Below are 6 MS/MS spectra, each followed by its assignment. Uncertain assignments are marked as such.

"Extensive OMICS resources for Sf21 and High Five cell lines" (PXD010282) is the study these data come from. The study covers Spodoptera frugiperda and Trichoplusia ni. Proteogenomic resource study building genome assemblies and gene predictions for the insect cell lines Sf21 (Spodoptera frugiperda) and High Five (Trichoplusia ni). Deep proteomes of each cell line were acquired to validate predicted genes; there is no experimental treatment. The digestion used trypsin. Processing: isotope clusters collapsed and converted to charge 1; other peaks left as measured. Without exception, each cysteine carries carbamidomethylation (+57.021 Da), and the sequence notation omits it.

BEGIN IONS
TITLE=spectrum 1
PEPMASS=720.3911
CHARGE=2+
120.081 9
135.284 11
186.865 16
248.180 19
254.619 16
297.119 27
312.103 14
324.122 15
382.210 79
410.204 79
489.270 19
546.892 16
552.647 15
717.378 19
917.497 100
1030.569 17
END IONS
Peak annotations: none
Peptide call: unassigned

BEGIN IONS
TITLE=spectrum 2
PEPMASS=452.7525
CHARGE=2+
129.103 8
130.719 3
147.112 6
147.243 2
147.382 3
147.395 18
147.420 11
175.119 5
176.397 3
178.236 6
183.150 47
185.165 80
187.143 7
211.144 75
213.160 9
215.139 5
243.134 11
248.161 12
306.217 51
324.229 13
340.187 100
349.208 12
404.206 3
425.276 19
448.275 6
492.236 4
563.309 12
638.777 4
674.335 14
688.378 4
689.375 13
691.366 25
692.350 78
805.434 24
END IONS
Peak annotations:
| m/z | ion |
|---|---|
| 147.112 | y1 +K |
| 248.161 | y2 +T |
| 349.208 | y3 +T |
| 448.275 | y4 +V |
| 563.309 | y5 +D |
| 692.350 | y6 +E |
| 805.434 | y7 +I |
| 213.160 | b2 +VI |
| 129.103 | y1-H2O |
| 674.335 | y6-H2O |
| 185.165 | a2 |
Peptide call: VIEDVTTK - near certain
Mass error: -1.0 ppm; Matched intensity: 38%; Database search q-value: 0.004

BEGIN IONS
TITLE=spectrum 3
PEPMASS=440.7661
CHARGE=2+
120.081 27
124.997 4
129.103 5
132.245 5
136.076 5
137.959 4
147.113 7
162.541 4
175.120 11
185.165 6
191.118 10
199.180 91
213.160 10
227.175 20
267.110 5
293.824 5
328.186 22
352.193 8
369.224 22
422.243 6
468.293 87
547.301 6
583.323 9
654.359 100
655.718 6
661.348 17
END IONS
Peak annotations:
| m/z | ion |
|---|---|
| 175.120 | y1 +R |
| 369.224 | y3 +PP |
| 468.293 | y4 +V |
| 583.323 | y5 +D |
| 654.359 | y6 +A |
| 227.175 | b2 +LI |
| 352.193 | y3-NH3 |
| 199.180 | a2 |
Peptide call: LIADVPPR - very likely
Mass error: -0.2 ppm; Matched intensity: 69%; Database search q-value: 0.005; Protein: NADH dehydrogenase [ubiquinone] iron-sulfur protein 6, mitochondrial (LOC113501568, A0A7E5WD28)

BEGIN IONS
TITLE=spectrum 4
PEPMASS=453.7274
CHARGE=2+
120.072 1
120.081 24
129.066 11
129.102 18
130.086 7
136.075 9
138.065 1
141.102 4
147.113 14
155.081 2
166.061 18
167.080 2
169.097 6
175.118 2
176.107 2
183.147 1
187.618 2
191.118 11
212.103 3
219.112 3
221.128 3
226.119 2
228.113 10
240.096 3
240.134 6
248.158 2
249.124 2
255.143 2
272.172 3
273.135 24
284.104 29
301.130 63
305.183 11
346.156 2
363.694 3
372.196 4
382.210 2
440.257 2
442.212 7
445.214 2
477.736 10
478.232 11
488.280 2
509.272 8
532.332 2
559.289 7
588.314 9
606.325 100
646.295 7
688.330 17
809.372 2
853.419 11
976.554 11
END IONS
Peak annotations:
| m/z | ion |
|---|---|
| 147.113 | y1 +K |
| 248.158 | y2 +T |
| 305.183 | y3 +G |
| 509.272 | y5 +GF |
| 255.143 | y5++ |
| 606.325 | y6 +P |
| 372.196 | y7++ +H |
| 301.130 | b2 +YH |
| 129.102 | y1-H2O |
| 130.086 | y1-NH3 |
| 588.314 | y6-H2O |
| 273.135 | a2 |
| 445.214 | parent-NH3++ |
| 155.081 | internal PG |
| 120.081 | imm(F) |
| 136.075 | imm(Y) |
Peptide call: YHPGFGTK - very likely
Mass error: +0.8 ppm; Matched intensity: 57%; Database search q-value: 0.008

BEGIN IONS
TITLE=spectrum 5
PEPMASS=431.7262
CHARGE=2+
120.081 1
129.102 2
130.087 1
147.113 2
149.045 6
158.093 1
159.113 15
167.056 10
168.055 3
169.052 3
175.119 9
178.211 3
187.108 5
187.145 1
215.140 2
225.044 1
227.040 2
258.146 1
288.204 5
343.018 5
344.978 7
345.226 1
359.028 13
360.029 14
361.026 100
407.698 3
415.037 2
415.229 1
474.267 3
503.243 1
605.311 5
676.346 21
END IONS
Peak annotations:
| m/z | ion |
|---|---|
| 175.119 | y1 +R |
| 345.226 | y3 +AV |
| 474.267 | y4 +E |
| 605.311 | y5 +M |
| 676.346 | y6 +A |
| 187.108 | b2 +SV |
| 258.146 | b3 +A |
| 158.093 | y1-NH3 |
| 159.113 | a2 |
Peptide call: SVAMEAVR - very likely
Mass error: +0.0 ppm; Matched intensity: 24%; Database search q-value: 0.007

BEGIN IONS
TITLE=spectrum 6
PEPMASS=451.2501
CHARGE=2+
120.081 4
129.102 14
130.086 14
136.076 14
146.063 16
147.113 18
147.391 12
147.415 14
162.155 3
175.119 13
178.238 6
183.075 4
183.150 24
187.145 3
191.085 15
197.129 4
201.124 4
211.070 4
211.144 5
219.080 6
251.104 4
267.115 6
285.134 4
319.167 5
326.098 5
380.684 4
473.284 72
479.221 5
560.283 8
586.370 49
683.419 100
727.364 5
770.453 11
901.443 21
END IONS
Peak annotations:
| m/z | ion |
|---|---|
| 175.119 | y1 +R |
| 473.284 | y4 +GQL |
| 586.370 | y5 +I |
| 683.419 | y6 +P |
| 770.453 | y7 +S |
| 219.080 | b2 +MS |
| 191.085 | a2 |
| 183.150 | internal PI-CO |
| 211.144 | internal PI |
Peptide call: MSPIGQLR - very likely
Mass error: +0.6 ppm; Matched intensity: 60%; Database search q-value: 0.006